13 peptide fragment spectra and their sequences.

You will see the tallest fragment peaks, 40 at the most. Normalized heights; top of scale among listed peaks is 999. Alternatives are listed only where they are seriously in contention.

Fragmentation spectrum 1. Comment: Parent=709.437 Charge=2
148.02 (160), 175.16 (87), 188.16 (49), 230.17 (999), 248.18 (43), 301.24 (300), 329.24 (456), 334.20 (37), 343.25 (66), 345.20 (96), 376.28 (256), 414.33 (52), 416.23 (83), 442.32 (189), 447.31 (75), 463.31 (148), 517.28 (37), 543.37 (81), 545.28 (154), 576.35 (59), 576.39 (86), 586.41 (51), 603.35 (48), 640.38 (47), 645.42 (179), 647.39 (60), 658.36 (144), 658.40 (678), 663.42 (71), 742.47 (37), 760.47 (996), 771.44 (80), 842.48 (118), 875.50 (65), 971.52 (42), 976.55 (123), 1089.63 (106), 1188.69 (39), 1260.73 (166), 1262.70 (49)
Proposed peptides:
- (tmt)-VITDPSLSK(tmt) (99%)
Backbone bonds with an ion: 8 of 8; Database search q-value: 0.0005; Stretches of unproven order: none
Peak labels: 230.17 = cleaved tag, 301.24 = a1, 329.24 = b1, 376.28 = y1, 414.33 = a2, 442.32 = b2, 463.31 = y2, 543.37 = b3, 576.39 = y3, 640.38 = b4-18, 658.40 = b4, 663.42 = y4, 742.47 = y5-18, 760.47 = y5, 842.48 = b6, 875.50 = y6, 976.55 = y7, 1089.63 = y8

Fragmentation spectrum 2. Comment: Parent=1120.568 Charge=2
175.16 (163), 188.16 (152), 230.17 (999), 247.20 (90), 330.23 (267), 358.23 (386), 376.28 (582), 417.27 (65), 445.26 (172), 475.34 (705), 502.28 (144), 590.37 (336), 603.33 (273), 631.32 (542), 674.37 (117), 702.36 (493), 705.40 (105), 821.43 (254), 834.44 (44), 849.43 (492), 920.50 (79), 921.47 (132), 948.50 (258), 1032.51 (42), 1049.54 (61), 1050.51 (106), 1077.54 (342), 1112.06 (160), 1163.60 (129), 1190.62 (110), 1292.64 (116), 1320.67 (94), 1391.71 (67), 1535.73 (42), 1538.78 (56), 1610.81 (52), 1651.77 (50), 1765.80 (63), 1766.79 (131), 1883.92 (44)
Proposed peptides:
- (tmt)-QSGEAFVELESEDDVK(tmt) (99%)
Backbone bonds with an ion: 15 of 15; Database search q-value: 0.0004; Stretches of unproven order: none
Peak labels: 230.17 = cleaved tag, 330.23 = a1, 358.23 = b1, 376.28 = y1, 417.27 = a2, 445.26 = b2, 475.34 = y2, 502.28 = b3, 590.37 = y3, 603.33 = a4, 631.32 = b4, 674.37 = a5, 702.36 = b5, 705.40 = y4, 821.43 = a6, 834.44 = y5, 849.43 = b6, 920.50 = a7, 921.47 = y6, 948.50 = b7, 1032.51 = y7-18, 1049.54 = a8, 1050.51 = y7, 1077.54 = b8, 1112.06 = p-17^2+, 1163.60 = y8, 1190.62 = b9, 1292.64 = y9, 1391.71 = y10, 1535.73 = b12, 1538.78 = y11, 1765.80 = b14, 1766.79 = b14 isotope

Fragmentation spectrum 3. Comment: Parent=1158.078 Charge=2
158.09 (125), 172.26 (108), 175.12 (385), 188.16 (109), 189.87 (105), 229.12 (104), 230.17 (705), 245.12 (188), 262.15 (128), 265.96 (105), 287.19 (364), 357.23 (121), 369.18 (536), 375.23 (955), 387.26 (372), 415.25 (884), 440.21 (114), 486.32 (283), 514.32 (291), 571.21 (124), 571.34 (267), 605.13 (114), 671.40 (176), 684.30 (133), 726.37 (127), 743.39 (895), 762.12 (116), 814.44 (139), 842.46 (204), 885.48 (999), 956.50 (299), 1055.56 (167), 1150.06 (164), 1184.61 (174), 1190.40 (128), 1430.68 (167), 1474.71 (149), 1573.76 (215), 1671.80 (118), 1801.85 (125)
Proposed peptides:
- (tmt)-GQVGGDVNVEMDAAPGVDLSR (99%)
Backbone bonds with an ion: 14 of 20; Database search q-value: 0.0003; Stretches of unproven order: G5-D6, M11-D12, A14-D18
Peak labels: 158.09 = y1-17, 175.12 = y1, 229.12 = VE internal, 230.17 = cleaved tag, 245.12 = y2-17, 262.15 = y2, 287.19 = b1, 357.23 = y3-18, 369.18 = PGVD internal, 375.23 = y3, 387.26 = a2, 415.25 = b2, 486.32 = a3, 514.32 = b3, 571.34 = b4, 743.39 = b6, 814.44 = y8, 842.46 = b7, 885.48 = y9, 956.50 = b8, 1055.56 = b9, 1184.61 = b10, 1430.68 = b12, 1801.85 = y18

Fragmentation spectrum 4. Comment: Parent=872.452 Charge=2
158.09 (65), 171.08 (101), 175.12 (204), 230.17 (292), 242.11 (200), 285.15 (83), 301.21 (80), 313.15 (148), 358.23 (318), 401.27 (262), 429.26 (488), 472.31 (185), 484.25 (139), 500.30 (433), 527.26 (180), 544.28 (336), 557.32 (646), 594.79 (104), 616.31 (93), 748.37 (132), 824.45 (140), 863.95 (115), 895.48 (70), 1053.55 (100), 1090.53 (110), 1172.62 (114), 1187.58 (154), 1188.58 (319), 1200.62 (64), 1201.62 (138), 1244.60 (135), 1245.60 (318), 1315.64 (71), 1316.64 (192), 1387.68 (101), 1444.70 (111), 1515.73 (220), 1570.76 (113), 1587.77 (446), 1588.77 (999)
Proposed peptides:
- (tmt)-GTQGPPGATGFPGSAGR (90%)
Backbone bonds with an ion: 6 of 16; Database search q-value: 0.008; Stretches of unproven order: G1-G7, P12-G16
Peak labels: 158.09 = y1-17, 175.12 = y1, 230.17 = cleaved tag, 527.26 = y6-17, 544.28 = y6, 748.37 = y8, 824.45 = b7, 863.95 = p-17^2+, 895.48 = b8, 1053.55 = b10, 1172.62 = a11, 1200.62 = b11

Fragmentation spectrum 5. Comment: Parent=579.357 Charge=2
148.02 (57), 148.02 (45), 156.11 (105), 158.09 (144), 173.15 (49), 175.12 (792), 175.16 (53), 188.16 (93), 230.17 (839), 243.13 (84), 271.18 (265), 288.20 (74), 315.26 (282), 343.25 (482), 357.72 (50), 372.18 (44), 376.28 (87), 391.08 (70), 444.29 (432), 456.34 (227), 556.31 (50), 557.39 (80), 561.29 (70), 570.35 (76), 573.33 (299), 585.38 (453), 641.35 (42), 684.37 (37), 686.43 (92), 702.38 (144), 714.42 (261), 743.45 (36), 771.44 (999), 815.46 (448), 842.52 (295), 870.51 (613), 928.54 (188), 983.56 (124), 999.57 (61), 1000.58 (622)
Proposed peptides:
- (tmt)-LLEEGVLR (99%)
Backbone bonds with an ion: 7 of 7; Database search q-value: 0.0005; Stretches of unproven order: none
Peak labels: 158.09 = y1-17, 175.12 = y1, 230.17 = cleaved tag, 243.13 = LE internal, 271.18 = y2-17, 288.20 = y2, 315.26 = a1, 343.25 = b1, 372.18 = LEE internal, 444.29 = y4, 456.34 = b2, 556.31 = y5-17, 557.39 = a3, 570.35 = p-18^2+, 573.33 = y5, 585.38 = b3, 684.37 = y6-18, 686.43 = a4, 702.38 = y6, 714.42 = b4, 743.45 = a5, 771.44 = b5, 815.46 = y7, 842.52 = a6, 870.51 = b6

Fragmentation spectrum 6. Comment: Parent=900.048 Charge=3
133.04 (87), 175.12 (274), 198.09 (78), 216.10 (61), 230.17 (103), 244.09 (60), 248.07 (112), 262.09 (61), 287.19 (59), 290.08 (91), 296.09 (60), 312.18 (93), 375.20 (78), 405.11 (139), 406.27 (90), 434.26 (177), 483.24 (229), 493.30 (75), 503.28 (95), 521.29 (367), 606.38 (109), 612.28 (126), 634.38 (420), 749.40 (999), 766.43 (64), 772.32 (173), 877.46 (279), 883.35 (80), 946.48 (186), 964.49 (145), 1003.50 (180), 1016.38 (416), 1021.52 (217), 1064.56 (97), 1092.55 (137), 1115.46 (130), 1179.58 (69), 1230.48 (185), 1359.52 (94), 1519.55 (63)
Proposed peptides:
- (tmt)-GFSLDQSGASC(cam)EDVDEC(cam)EGNHR (99%)
Backbone bonds with an ion: 19 of 21; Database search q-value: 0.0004; Stretches of unproven order: D15-E16, G19-N20
Peak labels: 133.04 = imm C(cam), 175.12 = y1, 198.09 = QS-18 internal, 216.10 = QS internal, 230.17 = cleaved tag, 244.09 = DQ internal, 248.07 = SC(cam) internal, 262.09 = C(cam)E-28 internal, 287.19 = b1, 290.08 = C(cam)E internal, 312.18 = y2, 405.11 = C(cam)ED internal, 406.27 = a2, 434.26 = b2, 483.24 = y4, 493.30 = a3, 503.28 = b3-18, 521.29 = b3, 606.38 = a4, 612.28 = y5, 634.38 = b4, 749.40 = b5, 772.32 = y6, 877.46 = b6, 883.35 = y7-18, 946.48 = b7-18, 964.49 = b7, 1003.50 = b8-18, 1016.38 = y8, 1021.52 = b8, 1064.56 = a9, 1092.55 = b9, 1115.46 = y9, 1179.58 = b10, 1230.48 = y10, 1359.52 = y11, 1519.55 = y12

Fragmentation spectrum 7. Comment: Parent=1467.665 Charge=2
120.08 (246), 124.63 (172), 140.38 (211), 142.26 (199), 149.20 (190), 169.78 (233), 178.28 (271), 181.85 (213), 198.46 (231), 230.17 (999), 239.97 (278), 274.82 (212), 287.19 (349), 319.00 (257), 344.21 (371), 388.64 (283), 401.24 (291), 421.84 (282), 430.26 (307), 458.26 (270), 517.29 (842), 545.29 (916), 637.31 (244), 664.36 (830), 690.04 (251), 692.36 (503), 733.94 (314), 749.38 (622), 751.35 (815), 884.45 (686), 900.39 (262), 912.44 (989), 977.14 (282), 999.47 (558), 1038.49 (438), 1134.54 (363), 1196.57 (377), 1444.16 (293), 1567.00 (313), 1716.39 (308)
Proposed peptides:
- (tmt)-GGGGSFGYSYGGGSGGGFSASSLGGGFGGGSR (90%)
Backbone bonds with an ion: 13 of 31; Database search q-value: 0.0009; Stretches of unproven order: Y10-F18, S19-A20, S21-L23, G26-R32
Peak labels: 120.08 = imm F, 230.17 = cleaved tag, 287.19 = b1, 344.21 = b2, 401.24 = b3, 430.26 = a4, 458.26 = b4, 517.29 = a5, 545.29 = b5, 637.31 = y7, 664.36 = a6, 692.36 = b6, 749.38 = b7, 751.35 = y9, 884.45 = a8, 912.44 = b8, 999.47 = b9, 1038.49 = y12, 1196.57 = y14

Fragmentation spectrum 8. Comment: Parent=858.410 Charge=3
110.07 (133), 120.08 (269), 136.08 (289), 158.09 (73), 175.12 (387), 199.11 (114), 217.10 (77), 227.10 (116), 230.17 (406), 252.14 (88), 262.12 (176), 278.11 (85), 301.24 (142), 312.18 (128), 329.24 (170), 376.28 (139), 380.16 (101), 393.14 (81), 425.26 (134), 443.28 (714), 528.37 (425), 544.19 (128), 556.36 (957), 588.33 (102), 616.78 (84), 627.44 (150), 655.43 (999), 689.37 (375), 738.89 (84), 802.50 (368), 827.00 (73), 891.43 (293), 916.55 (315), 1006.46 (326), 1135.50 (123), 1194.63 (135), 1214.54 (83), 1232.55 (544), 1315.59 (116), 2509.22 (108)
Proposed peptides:
- (tmt)-VNIVFNYDM(ox)PEDSDTYLHR (99%)
Backbone bonds with an ion: 16 of 18; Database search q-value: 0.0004; Stretches of unproven order: Y7-D8, S13-D14
Peak labels: 110.07 = imm H, 120.08 = imm F, 136.08 = imm Y, 158.09 = y1-17, 175.12 = y1, 199.11 = PE-28 internal, 227.10 = PE internal, 230.17 = cleaved tag, 262.12 = FN internal, 278.11 = NY internal, 301.24 = a1, 312.18 = y2, 329.24 = b1, 393.14 = NYD internal, 425.26 = y3, 443.28 = b2, 528.37 = a3, 544.19 = PEDSD internal, 556.36 = b3, 588.33 = y4, 616.78 = y10^2+, 627.44 = a4, 655.43 = b4, 689.37 = y5, 802.50 = b5, 891.43 = y7, 916.55 = b6, 1006.46 = y8, 1135.50 = y9, 1194.63 = b8, 1214.54 = y10-18, 1232.55 = y10, 1315.59 = y11-64

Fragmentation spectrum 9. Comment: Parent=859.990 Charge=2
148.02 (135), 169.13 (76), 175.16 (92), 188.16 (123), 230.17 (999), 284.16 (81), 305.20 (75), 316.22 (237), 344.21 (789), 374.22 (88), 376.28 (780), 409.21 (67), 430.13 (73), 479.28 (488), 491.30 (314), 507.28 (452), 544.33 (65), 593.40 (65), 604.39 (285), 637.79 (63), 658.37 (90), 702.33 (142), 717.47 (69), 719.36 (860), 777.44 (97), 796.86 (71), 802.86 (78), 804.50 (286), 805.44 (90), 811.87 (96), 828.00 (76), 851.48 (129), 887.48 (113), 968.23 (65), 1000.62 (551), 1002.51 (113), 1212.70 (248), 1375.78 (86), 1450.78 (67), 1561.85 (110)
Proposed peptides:
- (tmt)-NYPDPVSIIDK(tmt) (99%)
Backbone bonds with an ion: 8 of 10; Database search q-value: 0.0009; Stretches of unproven order: P3-D4, P5-V6
Peak labels: 230.17 = cleaved tag, 284.16 = PVS internal, 316.22 = a1, 344.21 = b1, 376.28 = y1, 409.21 = PDPV internal, 479.28 = a2, 491.30 = y2, 507.28 = b2, 604.39 = y3, 702.33 = b4-17, 717.47 = y4, 719.36 = b4, 804.50 = y5, 851.48 = p-17^2+, 1000.62 = y7, 1002.51 = b7, 1212.70 = y9, 1375.78 = y10

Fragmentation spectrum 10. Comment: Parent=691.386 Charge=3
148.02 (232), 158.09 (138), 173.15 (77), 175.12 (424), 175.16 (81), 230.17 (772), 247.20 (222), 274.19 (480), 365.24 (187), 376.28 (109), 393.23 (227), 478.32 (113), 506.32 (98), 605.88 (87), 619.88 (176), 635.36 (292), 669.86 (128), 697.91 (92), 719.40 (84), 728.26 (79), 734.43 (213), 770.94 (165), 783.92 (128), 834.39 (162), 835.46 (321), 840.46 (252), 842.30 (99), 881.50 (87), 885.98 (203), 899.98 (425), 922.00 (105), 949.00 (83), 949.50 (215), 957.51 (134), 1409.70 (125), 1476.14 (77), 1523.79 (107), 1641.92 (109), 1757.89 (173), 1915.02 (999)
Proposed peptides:
- (tmt)-YIEVFK(tmt)SSQEEVR (99%)
Backbone bonds with an ion: 10 of 12; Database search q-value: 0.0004; Stretches of unproven order: S7-Q9
Peak labels: 158.09 = y1-17, 175.12 = y1, 230.17 = cleaved tag, 274.19 = y2, 365.24 = a1, 393.23 = b1, 478.32 = a2, 506.32 = b2, 619.88 = b6^2+, 635.36 = b3, 669.86 = y9^2+, 697.91 = b8-18^2+, 719.40 = y10^2+, 734.43 = b4, 770.94 = b9^2+, 783.92 = y11^2+, 834.39 = y7, 835.46 = b10^2+, 840.46 = y12^2+, 881.50 = b5, 899.98 = b11^2+

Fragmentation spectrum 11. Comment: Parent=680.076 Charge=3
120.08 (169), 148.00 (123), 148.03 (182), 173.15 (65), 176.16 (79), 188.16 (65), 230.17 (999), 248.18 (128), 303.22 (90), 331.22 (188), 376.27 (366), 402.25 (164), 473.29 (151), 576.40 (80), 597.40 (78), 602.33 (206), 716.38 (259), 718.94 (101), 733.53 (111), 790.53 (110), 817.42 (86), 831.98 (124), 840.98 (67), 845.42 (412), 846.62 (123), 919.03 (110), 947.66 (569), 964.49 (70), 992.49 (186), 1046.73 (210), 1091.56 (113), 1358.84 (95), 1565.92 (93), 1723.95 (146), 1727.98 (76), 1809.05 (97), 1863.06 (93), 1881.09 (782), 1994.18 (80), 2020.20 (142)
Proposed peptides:
- (tmt)-TAAENEFVTLK(tmt)K(tmt) (99%)
Backbone bonds with an ion: 11 of 11; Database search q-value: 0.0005; Stretches of unproven order: none
Peak labels: 120.08 = imm F, 230.17 = cleaved tag, 303.22 = a1, 331.22 = b1, 376.27 = y1, 402.25 = b2, 473.29 = b3, 597.40 = y6^2+, 602.33 = b4, 716.38 = b5, 718.94 = y8^2+, 733.53 = y2, 817.42 = a6, 831.98 = b11^2+, 845.42 = b6, 846.62 = y3, 947.66 = y4, 964.49 = a7, 992.49 = b7, 1046.73 = y5, 1091.56 = b8, 1565.92 = y9

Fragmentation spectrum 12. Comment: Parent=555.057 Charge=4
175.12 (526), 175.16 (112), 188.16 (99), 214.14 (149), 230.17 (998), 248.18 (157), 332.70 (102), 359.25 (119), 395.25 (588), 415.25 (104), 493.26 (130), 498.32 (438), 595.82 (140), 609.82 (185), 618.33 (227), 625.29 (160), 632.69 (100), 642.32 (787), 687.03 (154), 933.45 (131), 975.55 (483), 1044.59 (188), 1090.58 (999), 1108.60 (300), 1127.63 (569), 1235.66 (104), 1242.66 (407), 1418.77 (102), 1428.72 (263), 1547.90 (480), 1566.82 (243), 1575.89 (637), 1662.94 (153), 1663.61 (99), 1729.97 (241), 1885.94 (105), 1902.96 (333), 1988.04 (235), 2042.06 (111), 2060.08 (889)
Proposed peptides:
- (tmt)-SK(tmt)DADDQK(tmt)PGPSER (99%)
Backbone bonds with an ion: 7 of 13; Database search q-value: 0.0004; Stretches of unproven order: S1-D3, A4-D5, P9-G10, P11-E13
Peak labels: 175.12 = y1, 230.17 = cleaved tag, 395.25 = b3^2+, 609.82 = b7^2+, 625.29 = y6-17, 642.32 = y6, 975.55 = b5, 1090.58 = b6, 1127.63 = y8, 1242.66 = y9, 1428.72 = y11, 1547.90 = a8, 1575.89 = b8, 1729.97 = b10

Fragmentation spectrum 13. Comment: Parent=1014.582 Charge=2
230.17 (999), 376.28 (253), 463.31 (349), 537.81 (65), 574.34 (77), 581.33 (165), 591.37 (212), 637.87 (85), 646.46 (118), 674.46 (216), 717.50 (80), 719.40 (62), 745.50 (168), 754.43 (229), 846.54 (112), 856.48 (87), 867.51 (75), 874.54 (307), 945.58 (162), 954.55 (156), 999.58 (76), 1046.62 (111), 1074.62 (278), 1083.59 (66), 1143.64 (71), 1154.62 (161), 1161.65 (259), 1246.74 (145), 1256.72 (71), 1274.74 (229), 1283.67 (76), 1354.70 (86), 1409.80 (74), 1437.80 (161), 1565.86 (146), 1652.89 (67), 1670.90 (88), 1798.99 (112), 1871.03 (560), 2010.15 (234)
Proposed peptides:
- (tmt)-SK(tmt)AEAESLYQSK(tmt) (99%)
Backbone bonds with an ion: 11 of 11; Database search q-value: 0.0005; Stretches of unproven order: none
Peak labels: 230.17 = cleaved tag, 376.28 = y1, 463.31 = y2, 537.81 = b6^2+, 574.34 = y3-17, 581.33 = b7^2+, 591.37 = y3, 637.87 = b8^2+, 646.46 = a2, 674.46 = b2, 717.50 = a3, 719.40 = b9^2+, 745.50 = b3, 754.43 = y4, 846.54 = a4, 856.48 = y11^2+, 867.51 = y5, 874.54 = b4, 945.58 = b5, 954.55 = y6, 1046.62 = a6, 1074.62 = b6, 1083.59 = y7, 1143.64 = b7-18, 1154.62 = y8, 1161.65 = b7, 1246.74 = a8, 1256.72 = b8-18, 1274.74 = b8, 1283.67 = y9, 1354.70 = y10, 1409.80 = a9, 1437.80 = b9, 1565.86 = b10, 1652.89 = b11

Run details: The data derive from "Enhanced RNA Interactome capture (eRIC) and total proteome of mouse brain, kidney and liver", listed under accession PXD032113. The sample was obtained from Mus musculus. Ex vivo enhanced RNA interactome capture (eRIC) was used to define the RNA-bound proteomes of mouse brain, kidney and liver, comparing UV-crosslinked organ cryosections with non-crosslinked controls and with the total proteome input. Proteolysis was carried out with trypsin. Acquisition instrument: Orbitrap Fusion Lumos.